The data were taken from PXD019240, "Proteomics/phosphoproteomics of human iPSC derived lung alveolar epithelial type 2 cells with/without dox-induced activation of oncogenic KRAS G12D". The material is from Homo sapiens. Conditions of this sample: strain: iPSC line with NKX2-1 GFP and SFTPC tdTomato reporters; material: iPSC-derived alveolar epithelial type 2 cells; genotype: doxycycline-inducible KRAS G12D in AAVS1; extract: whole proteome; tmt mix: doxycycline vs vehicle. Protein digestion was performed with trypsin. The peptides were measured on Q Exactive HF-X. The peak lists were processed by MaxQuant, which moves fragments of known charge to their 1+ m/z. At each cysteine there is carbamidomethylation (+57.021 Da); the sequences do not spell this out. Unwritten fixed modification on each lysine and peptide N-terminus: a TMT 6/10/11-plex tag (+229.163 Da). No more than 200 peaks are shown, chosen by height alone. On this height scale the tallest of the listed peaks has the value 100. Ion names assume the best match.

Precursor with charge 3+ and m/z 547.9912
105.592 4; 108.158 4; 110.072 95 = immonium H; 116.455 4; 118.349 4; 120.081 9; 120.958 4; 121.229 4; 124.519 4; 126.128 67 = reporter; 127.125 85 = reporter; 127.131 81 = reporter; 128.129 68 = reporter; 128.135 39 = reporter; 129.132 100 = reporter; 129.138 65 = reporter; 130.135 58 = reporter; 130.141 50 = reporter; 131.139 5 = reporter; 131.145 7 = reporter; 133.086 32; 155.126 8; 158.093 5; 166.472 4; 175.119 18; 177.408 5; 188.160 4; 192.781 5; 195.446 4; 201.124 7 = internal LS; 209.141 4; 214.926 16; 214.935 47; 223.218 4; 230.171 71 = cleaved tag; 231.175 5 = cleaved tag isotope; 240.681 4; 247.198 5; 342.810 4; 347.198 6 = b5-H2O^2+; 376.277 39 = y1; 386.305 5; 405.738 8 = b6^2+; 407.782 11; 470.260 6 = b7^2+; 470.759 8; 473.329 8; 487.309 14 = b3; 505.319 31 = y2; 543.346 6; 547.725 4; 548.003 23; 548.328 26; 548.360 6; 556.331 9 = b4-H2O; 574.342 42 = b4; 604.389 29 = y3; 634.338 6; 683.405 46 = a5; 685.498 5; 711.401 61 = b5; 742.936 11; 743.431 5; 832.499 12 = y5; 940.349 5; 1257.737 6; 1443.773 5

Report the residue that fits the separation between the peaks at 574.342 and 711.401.
A gap of 137.059 fits histidine (H), residue mass 137.059.

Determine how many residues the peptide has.
11 residues in total.

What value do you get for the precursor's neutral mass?
Multiplying (m/z − 1.00728) by 3 gives a neutral mass of 1640.952 Da.

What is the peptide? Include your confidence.
1. GLSSHVEVVEK (prob. 99%)

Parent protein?
Msx2-interacting protein (SPEN, Q96T58), residues 944 to 954.